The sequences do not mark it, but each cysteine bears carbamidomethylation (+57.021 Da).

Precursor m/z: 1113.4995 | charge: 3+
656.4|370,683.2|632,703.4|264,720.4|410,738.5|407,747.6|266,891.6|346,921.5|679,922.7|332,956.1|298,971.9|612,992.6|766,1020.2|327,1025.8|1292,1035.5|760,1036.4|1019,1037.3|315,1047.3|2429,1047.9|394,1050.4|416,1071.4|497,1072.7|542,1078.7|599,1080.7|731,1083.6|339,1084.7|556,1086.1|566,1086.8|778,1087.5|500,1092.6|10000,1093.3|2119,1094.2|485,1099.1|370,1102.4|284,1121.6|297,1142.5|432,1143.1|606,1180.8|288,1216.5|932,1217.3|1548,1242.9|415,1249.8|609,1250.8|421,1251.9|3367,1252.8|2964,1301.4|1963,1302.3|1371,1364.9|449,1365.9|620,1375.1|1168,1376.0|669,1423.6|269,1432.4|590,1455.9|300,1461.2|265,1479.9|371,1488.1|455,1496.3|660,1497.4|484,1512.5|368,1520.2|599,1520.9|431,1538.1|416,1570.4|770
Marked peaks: 992.6 = y(9); 1121.6 = y(10); 1249.8 = y(11); 1479.9 = y(13); 1092.6 = y(19)^2; 1216.5 = y(21)^2; 1251.9 = y(22)^2; 1301.4 = y(23)^2; 1375.1 = y(24)^2; 1496.3 = y(26)^2; 1047.3 = y(27)^3; 738.5 = b(6); 720.4 = b(6)-H2O; 1036.4 = b(18)-H2O^2; 1250.8 = y(11) iso1
Best match: TVM(+15.99)ENFVAFVDKCCAADDKEACFAVE(+14.02)GPK 0.60 / TVM(+15.99)ENFVAFVDKCCAADDKE(+14.02)ACFAVEGPK 0.10 / none of these 0.30
Localization is not certain.

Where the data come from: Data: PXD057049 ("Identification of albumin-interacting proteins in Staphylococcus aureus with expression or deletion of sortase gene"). Species: Staphylococcus aureus. Recorded for this sample: genotype: srtA deletion; treatment: albumin bait; extract: albumin pull-down. Protein cleavage by trypsin. Run on LTQ Orbitrap Elite, fragmented with CID. Fragment masses are of low resolution, good to about 0.5 m/z.